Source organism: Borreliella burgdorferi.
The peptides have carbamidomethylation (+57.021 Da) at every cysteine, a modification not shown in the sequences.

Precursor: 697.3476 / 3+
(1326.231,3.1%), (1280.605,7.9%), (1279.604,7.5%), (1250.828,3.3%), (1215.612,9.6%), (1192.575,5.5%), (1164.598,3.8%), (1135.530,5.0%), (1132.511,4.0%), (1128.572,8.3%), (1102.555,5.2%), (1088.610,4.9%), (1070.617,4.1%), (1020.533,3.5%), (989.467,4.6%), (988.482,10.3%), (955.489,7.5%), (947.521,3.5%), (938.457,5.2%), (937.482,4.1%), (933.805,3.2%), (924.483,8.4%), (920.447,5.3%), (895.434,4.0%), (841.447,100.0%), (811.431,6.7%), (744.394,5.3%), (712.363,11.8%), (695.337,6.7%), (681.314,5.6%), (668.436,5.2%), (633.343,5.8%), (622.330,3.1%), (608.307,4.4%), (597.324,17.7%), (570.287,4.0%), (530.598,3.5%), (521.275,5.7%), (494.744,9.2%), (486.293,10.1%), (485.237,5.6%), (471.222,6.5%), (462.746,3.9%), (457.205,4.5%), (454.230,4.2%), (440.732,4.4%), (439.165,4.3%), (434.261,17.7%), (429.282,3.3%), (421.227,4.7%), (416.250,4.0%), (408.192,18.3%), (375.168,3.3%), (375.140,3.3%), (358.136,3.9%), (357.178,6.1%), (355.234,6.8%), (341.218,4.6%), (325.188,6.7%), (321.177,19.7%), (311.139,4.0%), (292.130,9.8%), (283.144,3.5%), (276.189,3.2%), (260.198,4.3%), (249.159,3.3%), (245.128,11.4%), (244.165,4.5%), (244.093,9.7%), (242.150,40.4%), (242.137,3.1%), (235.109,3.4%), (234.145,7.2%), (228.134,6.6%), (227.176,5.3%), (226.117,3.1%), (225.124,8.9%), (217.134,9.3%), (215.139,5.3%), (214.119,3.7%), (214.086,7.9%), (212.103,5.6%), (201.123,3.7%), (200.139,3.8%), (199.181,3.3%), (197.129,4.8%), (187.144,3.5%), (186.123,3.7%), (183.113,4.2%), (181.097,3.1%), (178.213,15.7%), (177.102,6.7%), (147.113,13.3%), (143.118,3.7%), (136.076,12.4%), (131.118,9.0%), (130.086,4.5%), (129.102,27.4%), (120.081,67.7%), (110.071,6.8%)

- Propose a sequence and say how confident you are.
  #1 IQINENVSGFM[Oxidation]PFYLSSK (confidence 0.99)

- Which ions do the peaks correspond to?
  y1 147.113; y2 234.145; y3 321.177; y4 434.261; y5 597.324; y6 744.394; y7 841.447; y7++ 421.227; y8 988.482; y8++ 494.744; y10 1192.575; y11 1279.604; b2 242.150; b3 355.234; b6 712.363; b7 811.431; b9 955.489; b10 1102.555; y1-H2O 129.102; y1-NH3 130.086; y4-H2O 416.250; y8-CH4SO 924.483; y8-CH4SO++ 462.746; y10-CH4SO 1128.572; y11-CH4SO 1215.612; b2-NH3 225.124; b6-NH3 695.337; b9-H2O 937.482; b9-NH3 938.457; internal-LS-H2O 183.113; internal-NV-CO 186.123; internal-IN-CO 200.139; internal-LS 201.123; internal-NV 214.119; internal-PF-CO 217.134; internal-IN 228.134; internal-NE 244.093; internal-PF 245.128; internal-FY-CO 283.144; internal-SGF 292.130; internal-FY 311.139; internal-INE 357.178; internal-NEN 358.136; internal-PFY 408.192; internal-SGFM[Oxidation] 439.165; internal-NENV 457.205; internal-INEN 471.222; internal-QINE 485.237; internal-PFYL 521.275; internal-PFYLS 608.307; Imm-F 120.081; Imm-Y 136.076; y11 13C 1280.605